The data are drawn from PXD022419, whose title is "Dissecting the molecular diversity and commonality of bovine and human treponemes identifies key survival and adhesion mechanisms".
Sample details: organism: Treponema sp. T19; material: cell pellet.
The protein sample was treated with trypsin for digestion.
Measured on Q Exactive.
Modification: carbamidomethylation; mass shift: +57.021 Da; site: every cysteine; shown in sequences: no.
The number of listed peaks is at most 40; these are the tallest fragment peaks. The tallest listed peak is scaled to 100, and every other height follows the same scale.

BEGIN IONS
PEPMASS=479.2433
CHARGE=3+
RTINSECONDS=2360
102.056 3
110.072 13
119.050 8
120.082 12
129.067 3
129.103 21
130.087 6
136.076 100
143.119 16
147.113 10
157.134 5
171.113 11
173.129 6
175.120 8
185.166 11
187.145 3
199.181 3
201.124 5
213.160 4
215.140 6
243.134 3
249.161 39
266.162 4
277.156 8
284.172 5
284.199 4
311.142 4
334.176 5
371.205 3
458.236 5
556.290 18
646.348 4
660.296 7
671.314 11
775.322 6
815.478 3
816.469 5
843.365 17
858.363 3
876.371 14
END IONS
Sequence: YIGLLTDSDSSHK, 0.99
Modified residues: none
Precursor error: +6.3 ppm
Matched intensity: 68%
Backbone bonds with an ion: 9 of 12
Protein match: Aspartyl/glutamyl-tRNA(Asn/Gln) amidotransferase, B subunit (HMPREF9195_00576, A0AA87NNK9)
Location: 170-182
Stretches of unproven order: Y1-I2, S8-D9
Peak assignments: 110.072 imm. H, 129.103 y1-H2O, 130.087 y1-NH3, 136.076 imm. Y, 143.119 internal IG-CO, 147.113 y1, 171.113 internal IG, 187.145 internal LT-CO, 215.140 internal LT, 249.161 a2, 266.162 y2-H2O, 277.156 b2, 284.172 y2, 284.199 internal IGL, 334.176 b3, 371.205 y3, 458.236 y4, 660.296 y6, 775.322 y7, 858.363 y8-H2O, 876.371 y8